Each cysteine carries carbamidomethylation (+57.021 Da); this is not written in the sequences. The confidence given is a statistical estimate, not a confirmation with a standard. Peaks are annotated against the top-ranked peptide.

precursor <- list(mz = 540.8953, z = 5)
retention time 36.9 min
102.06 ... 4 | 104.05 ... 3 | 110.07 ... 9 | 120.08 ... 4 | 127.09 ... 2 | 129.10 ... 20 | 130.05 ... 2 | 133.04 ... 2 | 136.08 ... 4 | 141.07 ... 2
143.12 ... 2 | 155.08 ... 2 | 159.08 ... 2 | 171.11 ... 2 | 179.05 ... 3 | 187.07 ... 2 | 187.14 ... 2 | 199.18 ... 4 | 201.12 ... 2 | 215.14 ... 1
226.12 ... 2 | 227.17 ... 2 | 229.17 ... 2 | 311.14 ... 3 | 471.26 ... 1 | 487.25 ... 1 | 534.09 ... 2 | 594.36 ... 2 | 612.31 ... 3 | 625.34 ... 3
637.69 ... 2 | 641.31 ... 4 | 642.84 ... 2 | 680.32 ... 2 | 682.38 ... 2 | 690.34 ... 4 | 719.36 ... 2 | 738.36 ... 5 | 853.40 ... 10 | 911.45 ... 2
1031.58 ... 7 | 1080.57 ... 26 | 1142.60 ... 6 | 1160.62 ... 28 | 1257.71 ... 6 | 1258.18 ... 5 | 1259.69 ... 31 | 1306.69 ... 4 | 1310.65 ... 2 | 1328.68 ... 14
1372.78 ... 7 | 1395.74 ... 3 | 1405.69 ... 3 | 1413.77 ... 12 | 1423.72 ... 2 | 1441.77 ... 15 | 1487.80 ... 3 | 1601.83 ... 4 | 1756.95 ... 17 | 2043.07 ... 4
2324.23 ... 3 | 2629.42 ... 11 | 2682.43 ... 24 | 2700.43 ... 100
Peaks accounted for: y10 at 1259.69, y9 at 1160.62, b13 at 1441.77, b12 at 1328.68, a13 at 1413.77, y22 at 2629.42, y8 at 1031.58, y11 at 1372.78, y21++ at 1257.71, y9-H2O at 1142.60, y13 at 1601.83, b6-NH3 at 641.31, y22-NH3++ at 1306.69, immonium E at 102.06, y12 at 1487.80, y1 at 179.05, b2 at 187.07, immonium C(cam) at 133.04, b12-H2O at 1310.65, a2 at 159.08, y5 at 719.36, int. LKND at 471.26
Peptide call: ADKSKQEALKNDLVEALKRKQQC (99%)
Molecular formula: C113H198N36O38S
Monoisotopic mass: 2699.4388 Da
Precursor error: +0.5 ppm
Matched intensity: 36%
Cleavages seen: 10 of 22
Protein match: F-actin-capping protein subunit beta (CAPZB, P47756)
Location: 250-272
Organism: Homo sapiens
Precursor neutral mass: 2699.440 Da
Order not fixed by the main ion series: K3-K10, A16-K18, R19-Q22

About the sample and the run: The sample material stems from Homo sapiens. Biopsies were homogenised in 6 M guanidine HCl, proteins were precipitated with 80% acetonitrile, and peptides were cleaned by HLB micro-elution SPE, then reduced and alkylated. Nano/normal-flow LC-MS/MS ran on a Q Exactive Plus with data-dependent acquisition; peptides were identified in Peaks. Sample details: material: jejunum biopsy tissue; extract: peptides, guanidine HCl homogenate, acetonitrile precipitation, HLB solid phase extraction, reduced and alkylated. No protease digestion was performed before the peptides were measured.